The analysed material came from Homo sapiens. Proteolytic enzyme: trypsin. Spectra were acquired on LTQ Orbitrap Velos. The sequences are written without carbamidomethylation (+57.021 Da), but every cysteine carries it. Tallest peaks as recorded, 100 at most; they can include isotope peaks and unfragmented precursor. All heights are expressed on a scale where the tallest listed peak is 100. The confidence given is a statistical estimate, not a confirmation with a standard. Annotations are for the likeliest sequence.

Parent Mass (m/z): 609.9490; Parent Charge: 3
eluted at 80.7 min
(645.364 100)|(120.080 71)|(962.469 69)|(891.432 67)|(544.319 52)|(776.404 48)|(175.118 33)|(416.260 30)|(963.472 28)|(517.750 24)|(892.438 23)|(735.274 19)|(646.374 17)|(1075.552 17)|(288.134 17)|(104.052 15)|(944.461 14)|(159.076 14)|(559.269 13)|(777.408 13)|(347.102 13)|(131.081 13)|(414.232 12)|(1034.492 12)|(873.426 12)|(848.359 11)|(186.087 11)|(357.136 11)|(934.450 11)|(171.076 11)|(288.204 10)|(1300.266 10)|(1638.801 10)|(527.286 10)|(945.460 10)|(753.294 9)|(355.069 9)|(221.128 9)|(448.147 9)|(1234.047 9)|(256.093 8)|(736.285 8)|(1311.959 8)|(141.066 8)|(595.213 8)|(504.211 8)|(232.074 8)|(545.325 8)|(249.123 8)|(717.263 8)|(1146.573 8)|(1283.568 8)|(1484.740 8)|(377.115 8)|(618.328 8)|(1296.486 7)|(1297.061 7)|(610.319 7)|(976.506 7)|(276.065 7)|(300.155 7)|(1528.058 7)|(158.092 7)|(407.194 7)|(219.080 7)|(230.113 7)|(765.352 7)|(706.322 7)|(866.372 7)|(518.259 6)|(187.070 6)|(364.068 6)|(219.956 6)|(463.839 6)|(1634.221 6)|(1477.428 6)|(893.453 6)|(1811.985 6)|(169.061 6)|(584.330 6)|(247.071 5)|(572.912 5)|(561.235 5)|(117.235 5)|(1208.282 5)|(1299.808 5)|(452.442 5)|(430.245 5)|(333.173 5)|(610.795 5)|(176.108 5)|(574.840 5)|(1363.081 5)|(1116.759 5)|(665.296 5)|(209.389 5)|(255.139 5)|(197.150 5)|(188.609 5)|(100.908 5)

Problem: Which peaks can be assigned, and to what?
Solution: 120.080: imm F, 962.469: y8, 891.432: y7, 175.118: y1, 416.260: y3, 963.472: y8 isotope, 892.438: y7 isotope, 735.274: b7-H2O, 1075.552: y9, 288.134: b3-H2O, 104.052: imm M, 944.461: y8-H2O, 159.076: b2, 347.102: int. DCA, 131.081: a2, 873.426: y7-H2O, 848.359: b8-H2O, 288.204: y2, 527.286: y4-H2O, 945.460: y8-H2O isotope, 753.294: b7, 448.147: int. TDCA, 141.066: b2-H2O, 504.211: b5-H2O, 1146.573: y10, 158.092: y1-NH3, 407.194: b4, 866.372: b8

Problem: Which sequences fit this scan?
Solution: GTFTDCALANMTEQIR [99%]

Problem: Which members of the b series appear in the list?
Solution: b2, b4, b7 and b8.

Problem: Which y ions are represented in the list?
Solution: y1, y2, y3, y7, y8, y9 and y10.

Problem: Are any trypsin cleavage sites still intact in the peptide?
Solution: No.

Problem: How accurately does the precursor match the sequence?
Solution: Compared with the calculated m/z (609.9503), the error amounts to -2.2 ppm.